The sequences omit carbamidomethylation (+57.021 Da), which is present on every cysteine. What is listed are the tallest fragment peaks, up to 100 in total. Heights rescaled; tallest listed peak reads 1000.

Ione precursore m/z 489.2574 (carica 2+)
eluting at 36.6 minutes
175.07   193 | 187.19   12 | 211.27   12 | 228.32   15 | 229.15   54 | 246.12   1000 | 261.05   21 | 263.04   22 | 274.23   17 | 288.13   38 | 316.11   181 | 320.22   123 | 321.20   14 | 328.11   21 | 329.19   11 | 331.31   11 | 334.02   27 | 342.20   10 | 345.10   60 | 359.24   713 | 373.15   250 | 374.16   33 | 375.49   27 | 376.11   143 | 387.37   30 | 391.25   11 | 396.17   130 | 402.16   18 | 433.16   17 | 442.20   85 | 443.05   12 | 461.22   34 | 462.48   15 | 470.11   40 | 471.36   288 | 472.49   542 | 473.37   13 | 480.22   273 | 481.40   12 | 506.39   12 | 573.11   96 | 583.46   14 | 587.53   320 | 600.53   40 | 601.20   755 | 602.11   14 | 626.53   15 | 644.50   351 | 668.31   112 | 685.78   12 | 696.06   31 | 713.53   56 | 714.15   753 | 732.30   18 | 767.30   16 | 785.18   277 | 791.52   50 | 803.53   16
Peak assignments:
* 175.07 = y1
* 229.15 = y2-NH3
* 246.12 = y2
* 316.11 = b3-H2O
* 334.02 = b3
* 359.24 = y3
* 373.15 = b4-H2O
* 374.16 = b4-H2O iso1
* 387.37 = y7-H2O++
* 396.17 = y7++
* 472.49 = y4
* 473.37 = y4 iso1
* 480.22 = parent-H2O++
* 587.53 = y5
* 601.20 = b6-H2O
* 602.11 = b6-H2O iso1
* 644.50 = y6
* 791.52 = y7
Interpretation: EGFGDLLAR (0.99)
PTMs: none
Formula: C43H68N12O14
Theoretical neutral mass: 976.4978 Da
Precursor mass error: +2.5 ppm
Backbone bonds with an ion: 7 of 8
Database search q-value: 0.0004
Measured neutral mass: 976.500 Da

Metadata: Species in the dataset: Acetobacterium wieringae and Anaerotignum neopropionicum DSM 3847. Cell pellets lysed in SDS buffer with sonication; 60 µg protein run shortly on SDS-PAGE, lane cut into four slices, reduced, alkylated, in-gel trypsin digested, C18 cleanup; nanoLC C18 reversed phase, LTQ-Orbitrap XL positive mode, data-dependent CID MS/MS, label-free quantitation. The peptides result from digestion with trypsin. Fragmented using CID. Fragment m/z values are accurate only to about 0.5.